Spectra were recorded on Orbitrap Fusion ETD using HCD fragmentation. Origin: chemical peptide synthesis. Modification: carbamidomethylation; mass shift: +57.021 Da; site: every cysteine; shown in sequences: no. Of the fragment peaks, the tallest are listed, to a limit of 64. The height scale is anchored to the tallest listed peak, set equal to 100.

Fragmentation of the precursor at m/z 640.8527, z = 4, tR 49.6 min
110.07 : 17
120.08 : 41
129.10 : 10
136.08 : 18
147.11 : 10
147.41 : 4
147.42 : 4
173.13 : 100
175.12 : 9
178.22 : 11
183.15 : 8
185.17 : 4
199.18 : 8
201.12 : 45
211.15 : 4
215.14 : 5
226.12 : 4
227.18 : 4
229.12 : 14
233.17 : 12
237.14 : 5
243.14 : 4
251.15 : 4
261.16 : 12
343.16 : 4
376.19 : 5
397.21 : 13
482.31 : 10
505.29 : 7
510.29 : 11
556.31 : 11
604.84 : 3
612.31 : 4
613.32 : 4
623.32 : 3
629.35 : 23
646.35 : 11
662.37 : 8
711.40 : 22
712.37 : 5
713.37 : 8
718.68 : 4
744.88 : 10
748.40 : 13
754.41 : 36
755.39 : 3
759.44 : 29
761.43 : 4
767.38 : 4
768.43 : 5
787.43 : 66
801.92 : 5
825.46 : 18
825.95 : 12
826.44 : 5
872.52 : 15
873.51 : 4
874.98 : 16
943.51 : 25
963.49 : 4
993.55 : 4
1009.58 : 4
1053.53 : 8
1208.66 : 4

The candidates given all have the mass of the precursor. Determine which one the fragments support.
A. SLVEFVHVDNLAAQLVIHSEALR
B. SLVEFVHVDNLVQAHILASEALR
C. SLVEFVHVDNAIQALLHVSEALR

B fits best. Series b and y, matched ions: 12 for A, 18 for B and 11 for C.

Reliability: 98%
Fragment assignments: a2 = 173.13; y21 3+ = 787.43; b2 = 201.12; imm(F) = 120.08; y20 3+ = 754.41; y7 = 759.44; y17 2+ = 943.51; y17 3+ = 629.35; y19 3+ = 711.40; y15 2+ = 825.46; imm(H) = 110.07; y16 2+ = 874.98; y8 = 872.52; VE internal = 229.12; y15 2+ isotope = 825.95; y6 = 646.35; y1 = 175.12; IL-CO internal = 199.18; y18 3+ = 662.37; y9 2+ = 505.29; VH internal = 237.14; VEF internal = 376.19; y9 = 1009.58; y11 = 1208.66; b18 2+ = 993.55; IL internal = 227.18; DNL internal = 343.16; y8 isotope = 873.51; HI internal = 251.15; y11 2+ = 604.84